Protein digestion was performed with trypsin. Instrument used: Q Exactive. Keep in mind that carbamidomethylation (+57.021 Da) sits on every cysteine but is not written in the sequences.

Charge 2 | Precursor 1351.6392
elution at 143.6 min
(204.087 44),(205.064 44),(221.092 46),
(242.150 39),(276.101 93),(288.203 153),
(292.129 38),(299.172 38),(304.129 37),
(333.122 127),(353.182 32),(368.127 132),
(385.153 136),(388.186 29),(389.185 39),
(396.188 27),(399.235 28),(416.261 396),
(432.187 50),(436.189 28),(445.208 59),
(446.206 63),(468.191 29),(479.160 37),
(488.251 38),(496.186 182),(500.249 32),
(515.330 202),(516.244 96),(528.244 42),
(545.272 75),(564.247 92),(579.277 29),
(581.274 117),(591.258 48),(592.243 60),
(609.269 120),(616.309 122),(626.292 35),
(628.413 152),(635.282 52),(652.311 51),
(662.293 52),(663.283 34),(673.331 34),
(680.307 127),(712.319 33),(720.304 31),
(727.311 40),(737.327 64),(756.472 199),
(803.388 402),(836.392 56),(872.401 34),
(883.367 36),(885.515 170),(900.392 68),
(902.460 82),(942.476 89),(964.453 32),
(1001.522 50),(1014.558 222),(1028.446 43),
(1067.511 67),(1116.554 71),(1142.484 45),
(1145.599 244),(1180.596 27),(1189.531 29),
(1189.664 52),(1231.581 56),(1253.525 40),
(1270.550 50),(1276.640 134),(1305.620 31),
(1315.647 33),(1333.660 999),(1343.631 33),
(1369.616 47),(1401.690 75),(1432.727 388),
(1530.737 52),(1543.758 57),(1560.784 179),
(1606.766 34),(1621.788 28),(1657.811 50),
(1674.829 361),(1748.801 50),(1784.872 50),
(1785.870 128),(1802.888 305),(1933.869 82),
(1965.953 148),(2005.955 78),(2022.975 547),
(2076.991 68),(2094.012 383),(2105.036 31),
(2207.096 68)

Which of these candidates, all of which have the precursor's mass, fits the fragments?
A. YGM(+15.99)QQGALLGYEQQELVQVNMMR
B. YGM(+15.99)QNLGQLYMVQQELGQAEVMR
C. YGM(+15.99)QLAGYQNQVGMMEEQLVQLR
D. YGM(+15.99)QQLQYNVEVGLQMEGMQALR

C; YGM(+15.99)QLAGYQNQVGMMEEQLVQLR. Count of matched b and y ions: 4 for A, 4 for B, 29 for C and 11 for D.

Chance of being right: 99%
Peaks accounted for: 288.20 -> y2, 416.26 -> y3, 515.33 -> y4, 628.41 -> y5, 756.47 -> y6, 885.52 -> y7, 1014.56 -> y8, 1145.60 -> y9, 1276.64 -> y10, 1333.66 -> y11, 1432.73 -> y12, 1560.78 -> y13, 1674.83 -> y14, 1802.89 -> y15, 1965.95 -> y16, 2022.98 -> y17, 2094.01 -> y18, 2207.10 -> y19, 221.09 -> b2, 368.13 -> b3, 496.19 -> b4, 609.27 -> b5, 680.31 -> b6, 737.33 -> b7, 900.39 -> b8, 1028.45 -> b9, 1142.48 -> b10, 1270.55 -> b11, 1369.62 -> b12, 399.24 -> y3-NH3, 1315.65 -> y11-H2O, 1543.76 -> y13-NH3, 1657.81 -> y14-NH3, 1784.87 -> y15-H2O, 1785.87 -> y15-NH3, 2005.96 -> y17-NH3, 2076.99 -> y18-NH3, 304.13 -> b3-CH4SO, 432.19 -> b4-CH4SO, 479.16 -> b4-NH3, 545.27 -> b5-CH4SO, 591.26 -> b5-H2O, 592.24 -> b5-NH3, 616.31 -> b6-CH4SO, 662.29 -> b6-H2O, 663.28 -> b6-NH3, 673.33 -> b7-CH4SO, 720.30 -> b7-NH3, 836.39 -> b8-CH4SO, 883.37 -> b8-NH3, 964.45 -> b9-CH4SO, 1253.53 -> b11-NH3, 1305.62 -> b12-CH4SO, 468.19 -> a4, 581.27 -> a5, 652.31 -> a6, 872.40 -> a8, 205.06 -> internal GM(+15.99), 242.15 -> internal QL, 276.10 -> internal M(+15.99)Q, 292.13 -> internal YQ, 333.12 -> internal GM(+15.99)Q, 389.19 -> internal M(+15.99)QL, 446.21 -> internal GM(+15.99)QL